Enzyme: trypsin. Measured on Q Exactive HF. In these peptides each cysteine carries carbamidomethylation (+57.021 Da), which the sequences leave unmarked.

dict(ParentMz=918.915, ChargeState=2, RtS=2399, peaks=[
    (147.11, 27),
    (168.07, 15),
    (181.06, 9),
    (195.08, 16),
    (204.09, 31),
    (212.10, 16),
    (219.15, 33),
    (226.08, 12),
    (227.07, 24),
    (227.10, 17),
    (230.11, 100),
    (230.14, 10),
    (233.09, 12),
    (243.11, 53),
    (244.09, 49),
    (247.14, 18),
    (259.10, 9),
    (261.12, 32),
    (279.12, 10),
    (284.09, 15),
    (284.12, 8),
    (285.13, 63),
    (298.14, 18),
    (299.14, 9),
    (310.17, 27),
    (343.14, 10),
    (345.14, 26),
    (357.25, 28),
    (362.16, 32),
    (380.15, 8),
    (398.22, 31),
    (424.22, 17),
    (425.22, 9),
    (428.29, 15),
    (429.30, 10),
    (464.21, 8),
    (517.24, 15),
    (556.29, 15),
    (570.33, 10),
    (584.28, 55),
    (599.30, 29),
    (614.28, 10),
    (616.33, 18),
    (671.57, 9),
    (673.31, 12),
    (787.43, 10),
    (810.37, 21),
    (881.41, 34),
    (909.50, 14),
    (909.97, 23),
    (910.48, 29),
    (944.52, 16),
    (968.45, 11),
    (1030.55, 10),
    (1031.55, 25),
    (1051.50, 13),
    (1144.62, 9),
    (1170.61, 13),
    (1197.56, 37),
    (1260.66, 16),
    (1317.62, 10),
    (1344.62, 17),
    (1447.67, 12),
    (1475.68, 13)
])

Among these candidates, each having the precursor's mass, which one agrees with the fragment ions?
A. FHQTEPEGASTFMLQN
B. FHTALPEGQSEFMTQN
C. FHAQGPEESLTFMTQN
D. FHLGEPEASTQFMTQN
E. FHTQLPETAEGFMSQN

(D)

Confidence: confident, 99%
Assigned peaks:
243.11,y2-H2O+
244.09,y2-NH3+
261.12,y2+
284.12,int(GEP)
285.13,b2+
298.14,int(PEA)
345.14,y3-NH3+
362.16,y3+
398.22,b3+
464.21,int(STQF)
556.29,a5+
584.28,b5+
810.37,b7+
881.41,b8+
968.45,b9+
1051.50,b10-H2O+
1197.56,b11+
1344.62,b12+
1475.68,b13+